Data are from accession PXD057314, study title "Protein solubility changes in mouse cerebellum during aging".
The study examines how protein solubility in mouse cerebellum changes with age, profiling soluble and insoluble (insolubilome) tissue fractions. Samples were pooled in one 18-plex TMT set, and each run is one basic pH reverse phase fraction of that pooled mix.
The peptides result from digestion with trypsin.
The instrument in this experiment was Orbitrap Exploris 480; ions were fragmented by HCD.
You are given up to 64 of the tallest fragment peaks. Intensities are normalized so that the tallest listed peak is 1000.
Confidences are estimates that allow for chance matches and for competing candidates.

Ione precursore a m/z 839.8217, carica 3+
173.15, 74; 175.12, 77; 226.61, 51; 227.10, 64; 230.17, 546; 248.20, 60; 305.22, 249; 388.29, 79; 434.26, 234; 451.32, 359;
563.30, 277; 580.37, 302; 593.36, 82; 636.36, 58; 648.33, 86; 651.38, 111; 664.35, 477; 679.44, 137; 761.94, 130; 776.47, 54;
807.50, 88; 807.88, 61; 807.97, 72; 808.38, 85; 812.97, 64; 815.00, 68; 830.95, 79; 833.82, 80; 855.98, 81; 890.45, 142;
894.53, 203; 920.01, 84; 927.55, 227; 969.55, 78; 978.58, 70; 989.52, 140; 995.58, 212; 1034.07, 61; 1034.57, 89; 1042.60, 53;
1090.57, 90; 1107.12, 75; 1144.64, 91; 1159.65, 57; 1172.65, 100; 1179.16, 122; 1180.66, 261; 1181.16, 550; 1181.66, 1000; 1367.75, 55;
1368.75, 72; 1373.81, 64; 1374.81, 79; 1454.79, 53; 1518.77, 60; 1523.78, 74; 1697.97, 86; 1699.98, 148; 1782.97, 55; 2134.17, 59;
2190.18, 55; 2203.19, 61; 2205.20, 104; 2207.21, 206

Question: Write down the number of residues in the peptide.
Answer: Length: 14 residues.

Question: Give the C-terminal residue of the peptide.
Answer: That is lysine (K).

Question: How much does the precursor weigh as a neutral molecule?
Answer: M = (m/z − 1.00728) × 3 = 2516.443 Da.

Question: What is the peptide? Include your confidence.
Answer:
- (tmtpro)-EETPEVTK(tmtpro)TSQVEK(tmtpro) | 0.99

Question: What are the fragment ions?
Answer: b3 (664.35), y1 (451.32), y2 (580.37), b2 (563.30), intact tag (305.22), b1 (434.26), y11++ (927.55), y6 (995.58), y5 (894.53), b5 (890.45), b6 (989.52), y3 (679.44), b8++ (761.94), b7 (1090.57), b13++ M+1 (1034.57), y4 (807.50), b11++ (920.01), b10++ (855.98), p-H2O+++ (833.82), b12++ (969.55), b13++ (1034.07), a3 (636.36), y13++ (1042.60)